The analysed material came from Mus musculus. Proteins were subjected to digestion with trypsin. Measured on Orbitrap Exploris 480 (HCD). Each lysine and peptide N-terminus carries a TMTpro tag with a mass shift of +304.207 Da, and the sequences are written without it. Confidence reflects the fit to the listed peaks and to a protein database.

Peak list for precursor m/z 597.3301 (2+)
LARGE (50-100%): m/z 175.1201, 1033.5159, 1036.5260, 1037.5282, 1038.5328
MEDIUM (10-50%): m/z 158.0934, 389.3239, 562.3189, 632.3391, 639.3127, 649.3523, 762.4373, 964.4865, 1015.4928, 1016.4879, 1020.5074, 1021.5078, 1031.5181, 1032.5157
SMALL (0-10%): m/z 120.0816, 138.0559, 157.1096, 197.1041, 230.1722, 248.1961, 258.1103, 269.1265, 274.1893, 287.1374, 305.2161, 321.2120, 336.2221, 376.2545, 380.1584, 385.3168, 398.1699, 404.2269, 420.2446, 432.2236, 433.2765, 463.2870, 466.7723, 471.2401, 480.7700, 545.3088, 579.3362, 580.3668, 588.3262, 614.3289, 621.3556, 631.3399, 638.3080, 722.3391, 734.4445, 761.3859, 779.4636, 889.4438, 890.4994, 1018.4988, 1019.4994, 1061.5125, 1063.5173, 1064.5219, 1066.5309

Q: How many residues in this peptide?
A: 7 amino acid residues.

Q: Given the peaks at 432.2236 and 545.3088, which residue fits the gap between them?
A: The distance between the peaks is 113.0852, which fits the residue mass of leucine or isoleucine (L/I), 113.0841.

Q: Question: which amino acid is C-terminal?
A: Arginine, R.

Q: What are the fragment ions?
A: y1 = 175.1201; y3 = 432.2236; y4 = 545.3088; y5 = 632.3391; y6 = 761.3859; b1 = 433.2765; b2 = 562.3189; b3 = 649.3523; b4 = 762.4373; b5 = 890.4994; y1-H2O = 157.1096; y1-NH3 = 158.0934; y2-NH3 = 287.1374; y5-H2O = 614.3289; b3-H2O = 631.3399; a3 = 621.3556; a4 = 734.4445; precursor-H2O(2+) = 588.3262; whole tag = 305.2161

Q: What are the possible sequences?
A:
1. QESLQER (99%)

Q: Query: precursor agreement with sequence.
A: Against the calculated m/z of 597.3259, the error is +7.0 ppm.